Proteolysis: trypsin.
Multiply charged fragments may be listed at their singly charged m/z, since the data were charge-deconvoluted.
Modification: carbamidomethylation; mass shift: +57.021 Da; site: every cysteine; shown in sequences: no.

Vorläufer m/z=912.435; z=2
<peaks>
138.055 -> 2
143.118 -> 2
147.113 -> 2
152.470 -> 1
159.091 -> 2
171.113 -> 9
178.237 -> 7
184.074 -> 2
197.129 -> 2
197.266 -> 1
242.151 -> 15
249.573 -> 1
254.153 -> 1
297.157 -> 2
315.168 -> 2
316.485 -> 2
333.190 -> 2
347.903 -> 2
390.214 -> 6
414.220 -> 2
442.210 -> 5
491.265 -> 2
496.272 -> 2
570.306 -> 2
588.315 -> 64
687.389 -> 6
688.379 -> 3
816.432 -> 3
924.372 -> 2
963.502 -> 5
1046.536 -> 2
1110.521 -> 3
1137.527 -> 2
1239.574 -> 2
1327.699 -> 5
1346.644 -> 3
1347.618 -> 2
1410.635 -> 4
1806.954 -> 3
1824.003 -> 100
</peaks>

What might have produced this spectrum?
1. VAAATGNEM(ox)FEVPTGWK (secure)

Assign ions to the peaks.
{"a2": 143.118, "y1": 147.113, "W immonium": 159.091, "b2": 171.113, "internal VP": 197.129, "b3": 242.151, "internal AAAT": 315.168, "y2": 333.190, "y3": 390.214, "internal PTGW": 442.210, "y4": 491.265, "y5-H2O": 570.306, "y5": 588.315, "y6": 687.389, "y7": 816.432, "y8": 963.502, "y9-CH4SO": 1046.536, "y9": 1110.521, "y10": 1239.574, "y12-CH4SO": 1346.644, "y12": 1410.635}

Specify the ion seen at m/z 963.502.
The identity of the m/z 963.502 peak is y8: the last 8 residues (FEVPTGWK), charge 1+.

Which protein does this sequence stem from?
phosphoglucomutase (alpha-D-glucose-1,6-bisphosphate-dependent) (LOC113503659, A0A7E5WL71, Trichoplusia ni), residues 343 to 359.